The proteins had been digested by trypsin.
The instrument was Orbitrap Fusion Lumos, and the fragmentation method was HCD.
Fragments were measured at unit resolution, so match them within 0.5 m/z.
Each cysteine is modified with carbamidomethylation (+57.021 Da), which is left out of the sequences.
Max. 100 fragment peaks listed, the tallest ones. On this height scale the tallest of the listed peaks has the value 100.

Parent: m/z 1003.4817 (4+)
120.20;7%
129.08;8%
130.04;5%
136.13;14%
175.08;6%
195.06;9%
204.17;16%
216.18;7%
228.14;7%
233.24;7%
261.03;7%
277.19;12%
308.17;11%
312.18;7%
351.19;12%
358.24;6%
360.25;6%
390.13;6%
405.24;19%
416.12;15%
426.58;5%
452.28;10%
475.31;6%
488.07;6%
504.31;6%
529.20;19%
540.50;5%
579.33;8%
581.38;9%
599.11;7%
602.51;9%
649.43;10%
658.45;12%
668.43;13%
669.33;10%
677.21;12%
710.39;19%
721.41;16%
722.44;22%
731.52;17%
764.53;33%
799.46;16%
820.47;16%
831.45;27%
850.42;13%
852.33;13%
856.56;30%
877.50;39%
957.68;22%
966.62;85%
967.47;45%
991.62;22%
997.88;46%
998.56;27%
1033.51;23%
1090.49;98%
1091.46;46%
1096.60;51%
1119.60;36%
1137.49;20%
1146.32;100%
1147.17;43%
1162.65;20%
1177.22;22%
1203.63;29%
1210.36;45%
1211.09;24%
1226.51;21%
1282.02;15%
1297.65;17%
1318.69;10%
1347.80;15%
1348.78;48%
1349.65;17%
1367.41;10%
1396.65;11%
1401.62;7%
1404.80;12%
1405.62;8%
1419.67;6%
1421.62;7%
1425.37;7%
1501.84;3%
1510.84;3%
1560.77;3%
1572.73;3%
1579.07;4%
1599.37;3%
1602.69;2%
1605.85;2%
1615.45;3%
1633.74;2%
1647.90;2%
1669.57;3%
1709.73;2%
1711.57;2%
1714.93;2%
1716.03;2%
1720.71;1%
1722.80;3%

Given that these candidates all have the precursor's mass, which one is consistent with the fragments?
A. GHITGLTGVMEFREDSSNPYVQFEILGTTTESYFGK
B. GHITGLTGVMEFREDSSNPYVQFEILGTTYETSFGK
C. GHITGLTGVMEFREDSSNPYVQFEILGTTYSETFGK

C, namely GHITGLTGVMEFREDSSNPYVQFEILGTTYSETFGK.

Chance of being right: 99%
Labelled peaks:
y(2): 204.17
y(3): 351.19
y(4): 452.28
y(5): 581.38
y(6): 668.43
y(7): 831.45
y(9): 1033.51
y(10): 1090.49
y(11): 1203.63
y(11)++: 602.51
y(35)+++: 1318.69
b(2): 195.06
b(3): 308.17
b(6): 579.33
b(18)++: 966.62
b(19)+++: 677.21
b(20)+++: 731.52
b(21)++: 1146.32
b(21)+++: 764.53
b(22)++: 1210.36
b(23)+++: 856.56
b(25)++: 1404.80
y(1)-H2O: 129.08
y(23)-H2O++: 1297.65
b(14)-H2O: 1510.84
b(18)-H2O++: 957.68
b(11) or b(20)++: 1096.60
imm. F: 120.20
imm. Y: 136.13
y(10) 13C: 1091.46